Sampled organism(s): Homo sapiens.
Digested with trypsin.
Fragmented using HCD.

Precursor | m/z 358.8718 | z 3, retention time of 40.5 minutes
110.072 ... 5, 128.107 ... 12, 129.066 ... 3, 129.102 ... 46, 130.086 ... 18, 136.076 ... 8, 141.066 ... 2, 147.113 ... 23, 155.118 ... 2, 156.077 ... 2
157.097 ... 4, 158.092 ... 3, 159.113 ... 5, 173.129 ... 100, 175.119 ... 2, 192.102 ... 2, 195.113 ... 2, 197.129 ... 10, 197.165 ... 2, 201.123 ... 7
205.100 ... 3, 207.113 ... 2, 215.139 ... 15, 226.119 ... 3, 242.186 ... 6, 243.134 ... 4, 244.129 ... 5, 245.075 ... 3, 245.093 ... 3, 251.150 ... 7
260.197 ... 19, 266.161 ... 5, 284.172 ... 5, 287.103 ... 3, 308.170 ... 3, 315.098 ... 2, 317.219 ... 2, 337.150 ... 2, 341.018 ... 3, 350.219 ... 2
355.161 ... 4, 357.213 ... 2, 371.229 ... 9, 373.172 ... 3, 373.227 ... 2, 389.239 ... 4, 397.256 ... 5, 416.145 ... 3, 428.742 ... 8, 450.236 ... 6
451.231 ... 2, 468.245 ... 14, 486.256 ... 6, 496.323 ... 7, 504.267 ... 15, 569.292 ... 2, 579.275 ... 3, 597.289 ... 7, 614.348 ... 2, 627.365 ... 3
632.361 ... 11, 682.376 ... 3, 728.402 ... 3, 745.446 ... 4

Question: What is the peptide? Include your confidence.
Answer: SIEIKDELK (very high)

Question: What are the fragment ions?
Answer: 129.102: y1-H2O | 130.086: y1-NH3 | 147.113: y1 | 173.129: a2 | 201.123: b2 | 215.139: internal IE-CO | 242.186: y2-H2O | 243.134: internal IE | 244.129: internal KD | 245.075: internal DE | 260.197: y2 | 308.170: y5-NH3^2+ | 355.161: internal KDE-H2O | 357.213: internal IKD | 371.229: y3-H2O | 373.172: internal KDE | 373.227: y6^2+ | 389.239: y3 | 428.742: y7-H2O^2+ | 486.256: y4-H2O | 504.267: y4 | 614.348: y5-H2O | 632.361: y5 | 745.446: y6